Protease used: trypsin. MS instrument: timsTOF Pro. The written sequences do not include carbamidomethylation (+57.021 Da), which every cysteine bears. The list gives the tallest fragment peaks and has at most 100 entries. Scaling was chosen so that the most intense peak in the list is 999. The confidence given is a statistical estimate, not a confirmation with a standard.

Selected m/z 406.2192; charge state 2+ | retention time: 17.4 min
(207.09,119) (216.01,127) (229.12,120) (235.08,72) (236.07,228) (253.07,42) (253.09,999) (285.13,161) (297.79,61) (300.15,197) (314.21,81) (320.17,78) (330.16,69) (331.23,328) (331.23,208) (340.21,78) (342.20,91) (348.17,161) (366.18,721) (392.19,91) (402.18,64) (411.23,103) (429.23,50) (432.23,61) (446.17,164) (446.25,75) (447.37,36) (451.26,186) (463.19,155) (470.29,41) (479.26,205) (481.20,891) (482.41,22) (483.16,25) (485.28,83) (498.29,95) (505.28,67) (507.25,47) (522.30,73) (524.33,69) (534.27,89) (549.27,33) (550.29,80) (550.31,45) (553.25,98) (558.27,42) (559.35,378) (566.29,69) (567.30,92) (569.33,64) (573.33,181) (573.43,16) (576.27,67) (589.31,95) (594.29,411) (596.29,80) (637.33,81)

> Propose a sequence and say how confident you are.
DHIDLAK
Confidence: high, 90%

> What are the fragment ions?
  253.09 b2
  481.20 b4
  366.18 b3
  594.29 b5
  559.35 y5
  331.23 y3
  479.26 internal-HIDL
  348.17 b3-H2O
  463.19 b4-H2O
  229.12 internal-ID
  342.20 internal-IDL
  314.21 y3-NH3
  235.08 b2-H2O
  566.29 a5
  576.27 b5-H2O

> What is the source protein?
EcsC family protein (CCNA_01786, A0A0H3CAB3), residues 187 to 193.